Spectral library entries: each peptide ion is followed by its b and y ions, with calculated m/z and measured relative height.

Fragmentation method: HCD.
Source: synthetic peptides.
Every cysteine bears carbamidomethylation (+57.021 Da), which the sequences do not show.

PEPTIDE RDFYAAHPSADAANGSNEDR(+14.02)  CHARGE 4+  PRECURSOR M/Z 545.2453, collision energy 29
189.135 = 9 "y1"
274.127 = 3 "y4^2+"
304.162 = 12 "y2"
317.643 = 3 "y5^2+"
403.175 = 1 "y7^2+"
419.204 = 1 "b3"
431.204 = 10 "b7^2+"
433.204 = 16 "y3"
515.567 = 3 "b15^3+"
523.246 = 6 "b9^2+"
547.247 = 43 "y4"
558.765 = 7 "b10^2+"
582.267 = 1 "b4"
616.278 = 73 "b11^2+"
634.279 = 17 "y5"
651.797 = 100 "b12^2+"
653.304 = 5 "b5"
687.315 = 48 "b13^2+"
691.301 = 24 "y6"
724.341 = 14 "b6"
744.337 = 8 "b14^2+"
772.847 = 7 "b15^2+"
798.854 = 2 "y16^2+"
805.344 = 13 "y7"
861.400 = 31 "b7"

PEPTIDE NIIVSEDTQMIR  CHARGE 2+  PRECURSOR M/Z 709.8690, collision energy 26
175.119 = 14 "y1"
228.134 = 79 "b2"
288.203 = 6 "y2"
341.218 = 61 "b3"
419.243 = 7 "y3"
440.287 = 9 "b4"
527.319 = 3 "b5"
547.302 = 3 "y4"
596.306 = 8 "y10^2+"
648.350 = 9 "y5"
763.377 = 13 "y6"
892.419 = 16 "y7"
979.451 = 100 "y8"
1078.520 = 98 "y9"
1191.604 = 82 "y10"

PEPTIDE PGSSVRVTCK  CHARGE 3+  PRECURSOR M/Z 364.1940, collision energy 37
147.113 = 100 "y1"
155.081 = 59 "b2"
292.661 = 48 "b6^2+"
307.143 = 74 "y2"
408.191 = 30 "y3"
468.750 = 18 "y8^2+"
497.261 = 25 "y9^2+"
663.361 = 33 "y5"
849.461 = 51 "y7"

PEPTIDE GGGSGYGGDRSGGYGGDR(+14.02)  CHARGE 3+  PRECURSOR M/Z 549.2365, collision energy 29
115.050 = 4 "b2"
172.072 = 4 "b3"
189.135 = 2 "y1"
259.104 = 5 "b4"
316.125 = 2 "b5"
418.204 = 1 "y4"
469.726 = 7 "y9^2+"
479.188 = 2 "b6"
527.239 = 4 "y10^2+"
555.750 = 13 "y11^2+"
584.260 = 100 "y12^2+"
665.792 = 37 "y13^2+"
694.303 = 63 "y14^2+"
695.311 = 4 "y7"
737.819 = 14 "y15^2+"
766.330 = 9 "y16^2+"

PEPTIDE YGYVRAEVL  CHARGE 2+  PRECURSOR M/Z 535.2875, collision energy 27
132.102 = 41 "y1"
221.092 = 31 "b2"
231.170 = 23 "y2"
384.155 = 16 "b3"
420.206 = 35 "b7^2+"
425.245 = 4 "y7^2+"
469.740 = 15 "b8^2+"
587.351 = 21 "y5"
639.325 = 9 "b5"
686.420 = 40 "y6"
710.362 = 5 "b6"
839.405 = 100 "b7"
849.483 = 48 "y7"
906.504 = 91 "y8"
938.473 = 85 "b8"